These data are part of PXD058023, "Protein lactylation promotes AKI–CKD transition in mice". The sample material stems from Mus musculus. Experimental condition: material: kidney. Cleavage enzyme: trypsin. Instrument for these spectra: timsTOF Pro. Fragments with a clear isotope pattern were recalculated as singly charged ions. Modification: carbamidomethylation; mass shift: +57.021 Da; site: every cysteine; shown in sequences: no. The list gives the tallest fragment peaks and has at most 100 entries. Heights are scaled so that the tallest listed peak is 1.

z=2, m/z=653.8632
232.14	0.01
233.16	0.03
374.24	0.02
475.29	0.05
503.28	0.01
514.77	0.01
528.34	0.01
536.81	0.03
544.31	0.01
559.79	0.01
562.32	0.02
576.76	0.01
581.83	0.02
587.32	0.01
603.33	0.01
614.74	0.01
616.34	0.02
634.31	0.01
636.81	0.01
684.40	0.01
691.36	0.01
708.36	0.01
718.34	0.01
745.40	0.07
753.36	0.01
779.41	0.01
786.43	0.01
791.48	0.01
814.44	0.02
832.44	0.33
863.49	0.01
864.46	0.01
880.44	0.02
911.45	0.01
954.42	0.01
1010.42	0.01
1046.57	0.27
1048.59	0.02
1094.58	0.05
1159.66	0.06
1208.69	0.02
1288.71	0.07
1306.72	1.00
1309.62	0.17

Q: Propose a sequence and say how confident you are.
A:
#1 FLK(hib)SELENIK - 0.90

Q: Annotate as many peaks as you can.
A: 233.16 a2; 374.24 y3; 475.29 b3; 503.28 y4; 544.31 b4-H2O; 562.32 b4; 691.36 b5; 745.40 y6; 786.43 b6-H2O; 814.44 y7-H2O; 832.44 y7; 1046.57 y8; 1159.66 y9; 1306.72 precursor

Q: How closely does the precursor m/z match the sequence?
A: Error in ppm: -4.7 (calculated m/z 653.8663).